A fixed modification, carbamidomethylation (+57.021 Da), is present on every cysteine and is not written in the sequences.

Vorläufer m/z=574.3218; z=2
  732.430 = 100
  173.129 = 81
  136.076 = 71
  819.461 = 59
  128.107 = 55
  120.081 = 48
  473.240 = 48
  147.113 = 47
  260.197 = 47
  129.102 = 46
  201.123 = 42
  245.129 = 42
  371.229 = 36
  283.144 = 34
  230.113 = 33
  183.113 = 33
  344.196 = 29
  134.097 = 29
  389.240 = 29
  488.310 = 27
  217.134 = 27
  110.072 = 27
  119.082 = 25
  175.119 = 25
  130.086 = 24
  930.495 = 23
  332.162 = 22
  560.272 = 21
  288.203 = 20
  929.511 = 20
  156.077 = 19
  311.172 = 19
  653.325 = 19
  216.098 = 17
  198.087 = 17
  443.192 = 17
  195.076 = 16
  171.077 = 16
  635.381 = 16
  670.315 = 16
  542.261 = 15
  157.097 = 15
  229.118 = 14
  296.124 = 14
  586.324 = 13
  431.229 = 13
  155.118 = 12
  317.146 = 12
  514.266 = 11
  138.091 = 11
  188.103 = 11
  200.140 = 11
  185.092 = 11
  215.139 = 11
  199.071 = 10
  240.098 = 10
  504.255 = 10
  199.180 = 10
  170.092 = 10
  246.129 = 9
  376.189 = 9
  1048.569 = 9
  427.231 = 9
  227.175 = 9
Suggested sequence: VTQSPFVELK (confidence 0.99)
PTMs: none
Formula: C53H86N12O16
Theoretical neutral mass: 1146.6285 Da
Backbone bonds with an ion: 9 of 9
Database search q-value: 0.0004
Peak labels:
  120.081 imm F
  129.102 y1-18
  130.086 y1-17
  147.113 y1
  157.097 int SP-28
  173.129 a2
  183.113 b2-18
  185.092 int SP
  188.103 int QS-28
  198.087 int QS-18
  201.123 b2
  216.098 int QS
  217.134 int PF-28
  229.118 int VE
  230.113 int TQ
  245.129 int PF
  260.197 y2
  311.172 b3-18
  317.146 int TQS
  332.162 int SPF
  344.196 int PFV
  371.229 y3-18
  376.189 int FVE
  389.240 y3
  431.229 int SPFV
  473.240 int PFVE
  488.310 y4
  586.324 int PFVEL
  635.381 y5
  732.430 y6
  819.461 y7
  929.511 y8-18
  930.495 y8-17
  1048.569 y9

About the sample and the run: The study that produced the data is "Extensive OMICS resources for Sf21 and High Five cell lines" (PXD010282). The study's record names Spodoptera frugiperda and Trichoplusia ni. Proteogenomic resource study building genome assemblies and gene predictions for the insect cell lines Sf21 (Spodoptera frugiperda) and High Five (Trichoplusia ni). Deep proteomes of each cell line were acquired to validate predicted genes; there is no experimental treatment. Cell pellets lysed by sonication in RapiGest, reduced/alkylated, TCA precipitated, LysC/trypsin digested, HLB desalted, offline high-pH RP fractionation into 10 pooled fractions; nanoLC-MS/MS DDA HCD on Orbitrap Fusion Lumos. Recorded for this sample: strain: Sf21; material: cells; extract: tryptic peptides, high pH reversed-phase prefractionated; method: MaxQuant Andromeda peak list, HCD FTMS. Protease used: trypsin. Fragments with a clear isotope pattern were recalculated as singly charged ions.